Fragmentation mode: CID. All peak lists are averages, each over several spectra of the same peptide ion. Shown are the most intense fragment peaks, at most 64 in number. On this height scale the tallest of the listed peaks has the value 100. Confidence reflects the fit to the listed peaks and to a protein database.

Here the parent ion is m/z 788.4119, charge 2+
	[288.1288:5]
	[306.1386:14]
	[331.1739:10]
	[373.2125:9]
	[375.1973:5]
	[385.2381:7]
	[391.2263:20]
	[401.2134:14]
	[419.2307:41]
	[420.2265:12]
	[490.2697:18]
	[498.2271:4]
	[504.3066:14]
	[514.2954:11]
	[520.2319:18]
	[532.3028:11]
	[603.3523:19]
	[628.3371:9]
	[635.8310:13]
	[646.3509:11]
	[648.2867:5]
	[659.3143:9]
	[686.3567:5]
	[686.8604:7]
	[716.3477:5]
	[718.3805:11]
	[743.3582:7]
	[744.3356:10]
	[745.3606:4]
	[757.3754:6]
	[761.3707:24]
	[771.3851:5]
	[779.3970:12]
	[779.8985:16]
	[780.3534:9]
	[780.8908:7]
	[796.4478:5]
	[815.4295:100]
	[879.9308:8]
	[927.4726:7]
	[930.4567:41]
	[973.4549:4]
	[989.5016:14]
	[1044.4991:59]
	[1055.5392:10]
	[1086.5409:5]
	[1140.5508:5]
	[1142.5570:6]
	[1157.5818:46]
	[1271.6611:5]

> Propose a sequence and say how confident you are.
1. FGTILNDPDLAPFR [secure, 99%]

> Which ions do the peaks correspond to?
490.2697 is y4, 603.3523 is y5, 718.3805 is y6, 815.4295 is y7, 930.4567 is y8, 1044.4991 is y9, 635.8310 is y11(2+), 686.3567 is y12(2+), 306.1386 is b3, 419.2307 is b4, 532.3028 is b5, 646.3509 is b6, 761.3707 is b7, 973.4549 is b9, 1086.5409 is b10, 1157.5818 is b11, 288.1288 is b3-18, 401.2134 is b4-18, 514.2954 is b5-18, 628.3371 is b6-18, 743.3582 is b7-18, 744.3356 is b7-17, 1140.5508 is b11-17, 391.2263 is a4, 504.3066 is a5, 779.3970 is p-18(2+), 779.8985 is p-17(2+), 385.2381 is int. GTIL, 420.2265 is b4 isotope, 686.8604 is y12(2+) isotope

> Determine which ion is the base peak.
Peak m/z 815.4295 -> y7: the last 7 residues (PDLAPFR), charge 1+.

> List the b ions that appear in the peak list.
b3, b4, b5, b6, b7, b9, b10 and b11.

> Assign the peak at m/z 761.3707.
m/z 761.3707 is identified as b7, representing the first 7 residues (FGTILND), charge 1+.

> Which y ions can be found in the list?
y4, y5, y6, y7, y8, y9, y11 and y12.